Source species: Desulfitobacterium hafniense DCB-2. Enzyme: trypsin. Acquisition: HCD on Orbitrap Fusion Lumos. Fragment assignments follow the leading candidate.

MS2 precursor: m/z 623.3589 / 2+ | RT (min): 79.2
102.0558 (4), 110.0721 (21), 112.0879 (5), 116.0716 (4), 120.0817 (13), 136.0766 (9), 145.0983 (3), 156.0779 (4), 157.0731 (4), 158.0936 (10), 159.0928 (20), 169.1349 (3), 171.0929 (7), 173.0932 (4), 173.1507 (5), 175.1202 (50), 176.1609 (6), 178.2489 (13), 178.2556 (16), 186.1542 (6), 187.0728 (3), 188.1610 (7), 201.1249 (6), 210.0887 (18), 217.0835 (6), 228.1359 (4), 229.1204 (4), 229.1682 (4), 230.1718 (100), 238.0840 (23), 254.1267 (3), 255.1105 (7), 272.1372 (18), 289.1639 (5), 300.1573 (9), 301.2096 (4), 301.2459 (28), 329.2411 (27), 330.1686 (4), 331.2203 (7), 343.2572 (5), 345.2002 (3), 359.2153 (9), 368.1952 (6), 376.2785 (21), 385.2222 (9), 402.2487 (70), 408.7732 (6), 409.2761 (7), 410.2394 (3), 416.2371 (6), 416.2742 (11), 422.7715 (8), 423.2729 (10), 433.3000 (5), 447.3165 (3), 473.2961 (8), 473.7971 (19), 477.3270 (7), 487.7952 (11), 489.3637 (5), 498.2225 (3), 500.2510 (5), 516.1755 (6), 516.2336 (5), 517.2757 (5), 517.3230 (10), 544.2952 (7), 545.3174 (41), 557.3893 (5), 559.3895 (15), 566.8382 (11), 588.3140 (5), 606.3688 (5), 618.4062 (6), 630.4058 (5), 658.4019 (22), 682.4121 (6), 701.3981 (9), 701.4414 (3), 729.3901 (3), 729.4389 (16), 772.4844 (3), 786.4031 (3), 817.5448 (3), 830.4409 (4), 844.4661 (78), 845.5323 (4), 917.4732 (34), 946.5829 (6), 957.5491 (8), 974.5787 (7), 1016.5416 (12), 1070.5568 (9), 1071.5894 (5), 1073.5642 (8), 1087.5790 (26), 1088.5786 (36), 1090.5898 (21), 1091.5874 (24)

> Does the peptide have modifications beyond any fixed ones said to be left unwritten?
Yes. The peptide carries the following: a TMT 6/10/11-plex tag on the N-terminus.

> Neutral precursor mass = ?
(m/z − 1.00728) × 2 = 1244.703 Da.

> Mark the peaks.
- y1, 175.12
- y2, 289.16
- y3, 402.25
- y4, 517.28
- y5, 588.31
- y6, 701.40
- y7, 830.44
- y8, 917.47
- b1, 329.24
- b2, 416.27
- b3, 545.32
- b4, 658.40
- b5, 729.44
- b6, 844.47
- b7, 957.55
- b8, 1071.59
- y1-17, 158.09
- y2-17, 272.14
- y3-17, 385.22
- y4-17, 500.25
- a1, 301.25
- a3, 517.32
- a4, 630.41
- a5, 701.44
- int LAD, 300.16
- int SEL, 330.17
- imm(E), 102.06
- imm(R-17), 112.09
- cleaved tag, 230.17

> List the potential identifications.
[TMT6plex]-VSELADLNR, 99%

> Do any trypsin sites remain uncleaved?
Missed sites: 0.

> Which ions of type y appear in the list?
y1, y2, y3, y4, y5, y6, y7 and y8.

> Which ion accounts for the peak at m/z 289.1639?
That peak, m/z 289.1639, is y2: the last 2 residues (NR), charge 1+.